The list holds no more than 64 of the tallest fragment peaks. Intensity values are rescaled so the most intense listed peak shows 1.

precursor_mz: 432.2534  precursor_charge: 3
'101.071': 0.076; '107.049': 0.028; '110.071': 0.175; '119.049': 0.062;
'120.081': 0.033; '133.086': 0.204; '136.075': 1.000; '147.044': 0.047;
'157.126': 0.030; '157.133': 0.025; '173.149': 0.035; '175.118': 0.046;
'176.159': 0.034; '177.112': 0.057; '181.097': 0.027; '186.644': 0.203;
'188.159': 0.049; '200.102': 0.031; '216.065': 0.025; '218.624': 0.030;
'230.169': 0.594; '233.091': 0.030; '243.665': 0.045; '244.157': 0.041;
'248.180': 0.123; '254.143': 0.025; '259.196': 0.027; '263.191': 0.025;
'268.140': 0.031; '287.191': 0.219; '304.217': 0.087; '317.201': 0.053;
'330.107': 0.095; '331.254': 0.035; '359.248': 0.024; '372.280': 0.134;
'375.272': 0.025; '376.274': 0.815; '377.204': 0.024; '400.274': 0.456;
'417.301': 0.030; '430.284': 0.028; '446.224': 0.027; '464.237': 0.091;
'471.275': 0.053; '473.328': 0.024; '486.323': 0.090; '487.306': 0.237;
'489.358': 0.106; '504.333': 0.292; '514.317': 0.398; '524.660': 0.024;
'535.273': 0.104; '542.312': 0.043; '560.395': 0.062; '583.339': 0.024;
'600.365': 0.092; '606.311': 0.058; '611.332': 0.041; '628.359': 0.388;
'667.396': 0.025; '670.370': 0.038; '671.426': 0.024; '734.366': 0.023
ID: [TMT6plex]-GINNYQK[TMT6plex], probability 98%
PTMs: a TMT 6/10/11-plex tag on the N-terminus and a TMT 6/10/11-plex tag on K7; Chemical formula: C52[13C]8H97N13[15N]2O16; Calculated monoisotopic mass: 1293.7447 Da; Precursor error: -4.9 ppm; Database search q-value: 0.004; Residues the ladder does not order: none
Peak assignments:
'101.071': 0.076 = imm Q; '107.049': 0.028 = none; '110.071': 0.175 = none; '119.049': 0.062 = none;
'120.081': 0.033 = none; '133.086': 0.204 = none; '136.075': 1.000 = imm Y; '147.044': 0.047 = none;
'157.126': 0.030 = none; '157.133': 0.025 = none; '173.149': 0.035 = none; '175.118': 0.046 = none;
'176.159': 0.034 = none; '177.112': 0.057 = none; '181.097': 0.027 = none; '186.644': 0.203 = none;
'188.159': 0.049 = none; '200.102': 0.031 = none; '216.065': 0.025 = none; '218.624': 0.030 = none;
'230.169': 0.594 = intact tag; '233.091': 0.030 = none; '243.665': 0.045 = none; '244.157': 0.041 = y2-NH3^2+;
'248.180': 0.123 = none; '254.143': 0.025 = none; '259.196': 0.027 = a1; '263.191': 0.025 = none;
'268.140': 0.031 = none; '287.191': 0.219 = b1; '304.217': 0.087 = none; '317.201': 0.053 = none;
'330.107': 0.095 = none; '331.254': 0.035 = none; '359.248': 0.024 = y1-NH3; '372.280': 0.134 = a2;
'375.272': 0.025 = none; '376.274': 0.815 = y1; '377.204': 0.024 = none; '400.274': 0.456 = b2;
'417.301': 0.030 = none; '430.284': 0.028 = none; '446.224': 0.027 = none; '464.237': 0.091 = none;
'471.275': 0.053 = none; '473.328': 0.024 = none; '486.323': 0.090 = a3; '487.306': 0.237 = y2-NH3;
'489.358': 0.106 = none; '504.333': 0.292 = y2; '514.317': 0.398 = b3; '524.660': 0.024 = none;
'535.273': 0.104 = none; '542.312': 0.043 = none; '560.395': 0.062 = none; '583.339': 0.024 = none;
'600.365': 0.092 = a4; '606.311': 0.058 = none; '611.332': 0.041 = b4-NH3; '628.359': 0.388 = b4;
'667.396': 0.025 = y3; '670.370': 0.038 = none; '671.426': 0.024 = none; '734.366': 0.023 = none

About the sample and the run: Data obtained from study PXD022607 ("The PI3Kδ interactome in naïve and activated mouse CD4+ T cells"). The sample under study is from Mus musculus. The sample: material: CD4+ T cell blasts; extract: streptavidin affinity purification; mixed: p110δ-AviTag vs control pull-down, unstimulated vs TCR-stimulated. The peptides result from digestion with trypsin. How were the spectra acquired? On Q Exactive Plus, using HCD.